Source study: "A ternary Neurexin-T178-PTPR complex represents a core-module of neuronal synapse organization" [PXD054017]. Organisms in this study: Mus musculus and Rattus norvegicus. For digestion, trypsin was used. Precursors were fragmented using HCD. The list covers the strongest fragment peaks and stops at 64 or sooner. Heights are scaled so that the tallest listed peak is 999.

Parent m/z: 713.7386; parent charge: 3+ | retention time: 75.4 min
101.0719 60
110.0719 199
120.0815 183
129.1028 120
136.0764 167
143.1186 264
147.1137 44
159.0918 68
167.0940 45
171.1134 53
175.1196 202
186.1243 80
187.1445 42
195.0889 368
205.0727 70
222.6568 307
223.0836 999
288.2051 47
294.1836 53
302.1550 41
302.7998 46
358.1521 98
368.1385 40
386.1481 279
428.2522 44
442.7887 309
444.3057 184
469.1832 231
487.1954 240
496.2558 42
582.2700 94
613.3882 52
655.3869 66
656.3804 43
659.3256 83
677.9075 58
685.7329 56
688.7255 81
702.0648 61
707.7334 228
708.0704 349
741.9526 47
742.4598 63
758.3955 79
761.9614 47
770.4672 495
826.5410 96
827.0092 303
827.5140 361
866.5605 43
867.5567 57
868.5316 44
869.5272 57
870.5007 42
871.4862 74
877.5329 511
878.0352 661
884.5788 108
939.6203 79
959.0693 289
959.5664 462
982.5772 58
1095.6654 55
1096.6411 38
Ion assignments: 175.1196 [y1], 288.2051 [y2], 444.3057 [y3], 222.6568 [y3²⁺], 884.5788 [y7], 442.7887 [y7²⁺], 613.3882 [y10²⁺], 677.9075 [y11²⁺], 741.9526 [y12²⁺], 770.4672 [y13²⁺], 827.0092 [y14²⁺], 877.5329 [y15²⁺], 959.0693 [y16²⁺], 223.0836 [b2], 386.1481 [b3], 487.1954 [b4], 655.3869 [y5-NH3], 866.5605 [y7-H2O], 982.5772 [y8-NH3], 1095.6654 [y9-NH3], 761.9614 [y13-NH3²⁺], 868.5316 [y15-H2O²⁺], 205.0727 [b2-H2O], 368.1385 [b3-H2O], 469.1832 [b4-H2O], 582.2700 [b5-H2O], 195.0889 [a2], 358.1521 [a3], 707.7334 [precursor-H2O³⁺], 143.1186 [IG-CO internal], 171.1134 [IG internal], 186.1243 [GK internal], 428.2522 [IGKE internal], 110.0719 [H immonium], 136.0764 [Y immonium], 708.0704 [precursor-H2O³⁺+i], 742.4598 [y12²⁺+i], 827.5140 [y14²⁺+i], 878.0352 [y15²⁺+i], 959.5664 [y16²⁺+i]
Sequences that fit: {"(fo)-GHYTIGKEIIDLVLDRIR": "90%"}
Modifications: formylation on the N-terminus; Monoisotopic mass: 2138.1848 Da; Error: +4.3 ppm; Matched intensity: 84%; Neutral mass: 2138.194 Da; Order not shown by the fragments: G1-H2, I9-D11, L12-D15